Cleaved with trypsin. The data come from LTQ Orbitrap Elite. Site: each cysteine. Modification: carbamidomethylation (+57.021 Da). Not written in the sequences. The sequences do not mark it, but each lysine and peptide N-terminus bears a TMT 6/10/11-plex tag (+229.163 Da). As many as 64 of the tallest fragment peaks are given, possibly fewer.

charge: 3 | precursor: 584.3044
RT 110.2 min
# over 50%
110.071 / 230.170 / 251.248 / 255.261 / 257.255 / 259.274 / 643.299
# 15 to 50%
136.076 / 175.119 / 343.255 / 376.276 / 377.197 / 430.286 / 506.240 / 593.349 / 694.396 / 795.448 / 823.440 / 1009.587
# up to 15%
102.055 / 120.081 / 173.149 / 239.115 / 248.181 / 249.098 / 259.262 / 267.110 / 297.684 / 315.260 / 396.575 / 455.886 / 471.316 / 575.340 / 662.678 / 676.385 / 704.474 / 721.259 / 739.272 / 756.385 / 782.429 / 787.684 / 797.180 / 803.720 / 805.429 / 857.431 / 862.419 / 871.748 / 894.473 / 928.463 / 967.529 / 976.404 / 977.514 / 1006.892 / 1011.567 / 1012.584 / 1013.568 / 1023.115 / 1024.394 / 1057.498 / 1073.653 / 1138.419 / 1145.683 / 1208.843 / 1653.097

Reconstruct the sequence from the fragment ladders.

In neutral form, the 3+ precursor at m/z 584.3044 has a mass of 1749.891 Da.

From a start of water plus a proton (19.018), the y ions read from the C-terminal end:
y1 175.119: +156.101 = R
y3 377.197: +202.078 = possibly A + M, or D + S, or T + T
y4 506.240: +129.043 = E
y5 643.299: +137.059 = H
y6 756.385: +113.086 = L/I
y7 857.431: +101.046 = T
y8 928.463: +71.032 = A
Last y ion to whole peptide (MH+): 822.44 = a gap, not read here

b ladder, starting at 1.007 for a proton, read from the N-terminus:
b1 343.255: +342.248 = L/I with the terminal +229.16
b2 430.286: +87.031 = S
b3 593.349: +163.063 = Y
b4 694.396: +101.047 = T
b5 823.440: +129.044 = E
b6 894.473: +71.033 = A

The steps fix LSYTEATLHE[gap 202.078]R, where a mass stands for residues that they leave open. L = Leu or Ile.

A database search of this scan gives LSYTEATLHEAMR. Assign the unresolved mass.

- AM: calculated 202.078, observed 202.078
Peptide mass: 1749.892 Da (calculated).

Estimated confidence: 99%
Ions assigned: 175.119 y1, 377.197 y3, 506.240 y4, 643.299 y5, 756.385 y6, 857.431 y7, 928.463 y8, 343.255 b1, 430.286 b2, 593.349 b3, 694.396 b4, 823.440 b5, 894.473 b6, 575.340 b3-H2O, 676.385 b4-H2O, 805.429 b5-H2O, 977.514 b7-H2O, 315.260 a1, 795.448 a5, 102.055 imm(E), 110.071 imm(H), 136.076 imm(Y), 230.170 whole tag